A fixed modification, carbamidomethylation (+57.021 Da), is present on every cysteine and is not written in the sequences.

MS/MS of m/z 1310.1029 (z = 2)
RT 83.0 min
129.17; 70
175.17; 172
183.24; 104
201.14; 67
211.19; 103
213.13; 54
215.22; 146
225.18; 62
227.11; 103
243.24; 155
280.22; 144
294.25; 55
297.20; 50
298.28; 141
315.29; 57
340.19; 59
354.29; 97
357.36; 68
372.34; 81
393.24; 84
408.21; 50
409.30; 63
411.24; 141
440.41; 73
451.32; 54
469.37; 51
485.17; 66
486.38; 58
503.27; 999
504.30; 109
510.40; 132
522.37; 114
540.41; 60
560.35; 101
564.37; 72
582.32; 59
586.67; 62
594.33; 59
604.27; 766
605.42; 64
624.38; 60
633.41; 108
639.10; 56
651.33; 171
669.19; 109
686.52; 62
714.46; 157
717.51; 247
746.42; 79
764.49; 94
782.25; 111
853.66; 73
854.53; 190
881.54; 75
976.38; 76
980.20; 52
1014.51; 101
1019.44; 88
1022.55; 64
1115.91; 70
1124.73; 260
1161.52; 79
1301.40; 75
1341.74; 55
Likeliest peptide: ELEPLSLVNCSSEFCHITPACR - 0.99
Molecular formula: C110H175N31O37S3; Monoisotopic mass: 2618.1927 Da; Precursor error: -0.6 ppm; Explained intensity: 60%; Cleavages seen: 14 of 21; Order not fixed by the main ion series: E1-L2, N9-E13, P19-C21
What each peak is: y1 = 175.17, y4 = 503.27, y5 = 604.27, y6 = 717.51, y7 = 854.53, y8 = 1014.51, y9 = 1161.52, y17^2+ = 1019.44, y19^2+ = 1124.73, b2 = 243.24, b3 = 372.34, b4 = 469.37, b5 = 582.32, b6 = 669.19, b7 = 782.25, b8 = 881.54, y4-H2O = 485.17, b2-H2O = 225.18, b3-H2O = 354.29, b4-H2O = 451.32, b5-H2O = 564.37, b6-H2O = 651.33, b7-H2O = 764.49, a2 = 215.22, a8 = 853.66, y4 13C = 504.30, y5 13C = 605.42

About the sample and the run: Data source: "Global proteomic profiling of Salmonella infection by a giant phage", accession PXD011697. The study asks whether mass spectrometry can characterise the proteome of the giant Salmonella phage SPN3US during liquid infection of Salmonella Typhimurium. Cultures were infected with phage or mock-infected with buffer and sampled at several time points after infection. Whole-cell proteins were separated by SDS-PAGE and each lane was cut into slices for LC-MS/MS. Sample conditions: organism: Salmonella enterica serovar Typhimurium; material: cells; medium: M9CA medium with glucose. Cleaved with trypsin. Instrument of acquisition: Orbitrap Fusion Lumos. Fragments were measured at unit resolution, so match them within 0.5 m/z.